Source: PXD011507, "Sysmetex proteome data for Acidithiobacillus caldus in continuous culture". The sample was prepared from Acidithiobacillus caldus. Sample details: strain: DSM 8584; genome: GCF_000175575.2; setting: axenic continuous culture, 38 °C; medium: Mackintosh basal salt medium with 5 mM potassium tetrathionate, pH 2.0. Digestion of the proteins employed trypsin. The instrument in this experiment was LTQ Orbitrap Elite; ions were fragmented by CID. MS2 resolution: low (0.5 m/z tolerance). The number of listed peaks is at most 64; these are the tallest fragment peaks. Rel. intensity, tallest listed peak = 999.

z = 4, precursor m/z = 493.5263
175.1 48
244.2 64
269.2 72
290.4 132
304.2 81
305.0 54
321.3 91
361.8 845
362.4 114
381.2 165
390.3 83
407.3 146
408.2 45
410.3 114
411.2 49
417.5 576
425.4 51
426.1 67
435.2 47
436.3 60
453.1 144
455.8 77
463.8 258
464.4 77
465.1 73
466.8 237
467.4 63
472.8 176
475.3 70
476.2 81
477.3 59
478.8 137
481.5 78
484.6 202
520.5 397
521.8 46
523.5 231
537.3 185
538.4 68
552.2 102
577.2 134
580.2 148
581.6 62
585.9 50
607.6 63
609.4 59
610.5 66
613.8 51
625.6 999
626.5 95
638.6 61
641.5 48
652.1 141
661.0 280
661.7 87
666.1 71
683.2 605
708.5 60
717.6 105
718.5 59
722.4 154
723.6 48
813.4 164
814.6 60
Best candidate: SRHIIDPILIGDSEHIR
Confidence: 0.99
Modified residues: none | Chemical formula: C86H143N27O26 | Error: +3.2 ppm | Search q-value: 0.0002 | Source protein: Phosphate acetyltransferase (BAE27_13435, A0A1E7YSK6) | Neutral mass: 1970.076 Da
Labelled peaks:
175.1 48 y1
244.2 64 b2
269.2 72 unassigned
290.4 132 unassigned
304.2 81 unassigned
305.0 54 unassigned
321.3 91 y5(2+)
361.8 845 b6(2+)
362.4 114 unassigned
381.2 165 b3
390.3 83 unassigned
407.3 146 y3-H2O or y7(2+)
408.2 45 unassigned
410.3 114 b7(2+)
411.2 49 unassigned
417.5 576 y11(3+)
425.4 51 y3
426.1 67 unassigned
435.2 47 unassigned
436.3 60 unassigned
453.1 144 unassigned
455.8 77 unassigned
463.8 258 y8(2+)
464.4 77 unassigned
465.1 73 unassigned
466.8 237 b8(2+)
467.4 63 unassigned
472.8 176 unassigned
475.3 70 unassigned
476.2 81 unassigned
477.3 59 unassigned
478.8 137 unassigned
481.5 78 unassigned
484.6 202 unassigned
520.5 397 y9(2+)
521.8 46 unassigned
523.5 231 b9(2+)
537.3 185 y4-NH3
538.4 68 y4-NH3+i
552.2 102 unassigned
577.2 134 unassigned
580.2 148 b10(2+)
581.6 62 unassigned
585.9 50 unassigned
607.6 63 b5
609.4 59 unassigned
610.5 66 unassigned
613.8 51 unassigned
625.6 999 y11(2+)
626.5 95 unassigned
638.6 61 unassigned
641.5 48 y5
652.1 141 unassigned
661.0 280 unassigned
661.7 87 unassigned
666.1 71 b12(2+)
683.2 605 y12(2+)
708.5 60 unassigned
717.6 105 unassigned
718.5 59 unassigned
722.4 154 b6
723.6 48 b6+i
813.4 164 y7
814.6 60 y7+i